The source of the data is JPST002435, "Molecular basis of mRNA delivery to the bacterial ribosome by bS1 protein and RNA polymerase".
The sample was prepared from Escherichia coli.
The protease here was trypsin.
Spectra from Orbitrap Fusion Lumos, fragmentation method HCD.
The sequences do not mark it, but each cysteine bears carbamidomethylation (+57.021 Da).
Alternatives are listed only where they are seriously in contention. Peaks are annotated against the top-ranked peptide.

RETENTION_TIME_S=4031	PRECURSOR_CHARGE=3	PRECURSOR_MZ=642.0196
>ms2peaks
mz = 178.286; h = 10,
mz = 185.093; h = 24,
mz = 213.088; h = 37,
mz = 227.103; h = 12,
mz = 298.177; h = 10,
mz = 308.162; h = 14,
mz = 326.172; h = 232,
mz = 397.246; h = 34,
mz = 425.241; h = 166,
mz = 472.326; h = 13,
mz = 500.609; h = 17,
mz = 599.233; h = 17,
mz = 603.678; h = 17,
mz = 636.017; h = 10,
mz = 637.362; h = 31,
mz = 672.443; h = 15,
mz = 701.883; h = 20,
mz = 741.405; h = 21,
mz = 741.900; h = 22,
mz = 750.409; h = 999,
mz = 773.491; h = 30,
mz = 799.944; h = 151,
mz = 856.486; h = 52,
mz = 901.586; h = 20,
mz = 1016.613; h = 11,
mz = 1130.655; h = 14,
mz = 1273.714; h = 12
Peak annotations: a2 = 185.093, b2 = 213.088, internal PE = 227.103, a3 = 298.177, b3-H2O = 308.162, b3 = 326.172, a4 = 397.246, b4 = 425.241, y4 = 472.326, internal PEE[+14.0157]ND = 599.233, y16^3+ = 603.678, precursor-H2O^3+ = 636.017, y11^2+ = 637.362, y6 = 672.443, y12^2+ = 701.883, y13-H2O^2+ = 741.405, y13-NH3^2+ = 741.900, y13^2+ = 750.409, y7 = 773.491, y14^2+ = 799.944, y15^2+ = 856.486, y8 = 901.586, y9 = 1016.613, y10 = 1130.655, y11 = 1273.714
Best match: DPLVPEE[+14.0157]NDKTTVIALR
Probability correct: 0.90
Mass error: +2.9 ppm
Intensity explained: 99%
Bonds covered: 12 of 16
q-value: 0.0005
Protein's organism: Escherichia coli
Measured neutral mass: 1923.037 Da